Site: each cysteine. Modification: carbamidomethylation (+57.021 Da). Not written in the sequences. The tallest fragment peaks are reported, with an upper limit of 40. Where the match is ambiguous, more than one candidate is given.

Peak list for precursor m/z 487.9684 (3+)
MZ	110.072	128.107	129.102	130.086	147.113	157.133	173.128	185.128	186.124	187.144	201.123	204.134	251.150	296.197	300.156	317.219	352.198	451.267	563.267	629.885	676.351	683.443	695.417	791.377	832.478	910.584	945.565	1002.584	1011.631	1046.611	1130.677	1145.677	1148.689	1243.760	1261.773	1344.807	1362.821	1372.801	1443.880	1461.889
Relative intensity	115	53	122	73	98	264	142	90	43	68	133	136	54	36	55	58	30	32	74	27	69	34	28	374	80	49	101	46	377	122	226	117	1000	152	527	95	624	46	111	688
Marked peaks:
110.07 imm(H)
129.10 y1-H2O
130.09 y1-NH3
147.11 y1
173.13 a2
186.12 y2-H2O
201.12 b2
204.13 y2
251.15 internal IH
296.20 b3-H2O
317.22 y3
352.20 internal TIH
451.27 b4
629.89 b12++
683.44 y7
910.58 y9
1011.63 y10
1046.61 b10
1130.68 y11-H2O
1145.68 b11
1148.69 y11
1243.76 y12-H2O
1261.77 y12
1344.81 y13-H2O
1362.82 y13
1461.89 p
Candidate sequences:
1) VTIHTARPGIVIGK (99%)
Modifications: none
Share of listed intensity explained: 78%
Backbone bonds with an ion: 10 of 13
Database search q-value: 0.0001
Protein match: Small ribosomal subunit protein uS3 (rpsC, P0A7V5)
Location: 66-79
Observed mass: 1460.883 Da
Order not fixed by the main ion series: A6-R7, P8-I10

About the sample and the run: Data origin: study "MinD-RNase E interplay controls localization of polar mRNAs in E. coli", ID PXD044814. Sample from Escherichia coli. Proteins were proteolysed with trypsin. Instrument of acquisition: Q Exactive Plus. Fragments with a clear isotope pattern were recalculated as singly charged ions.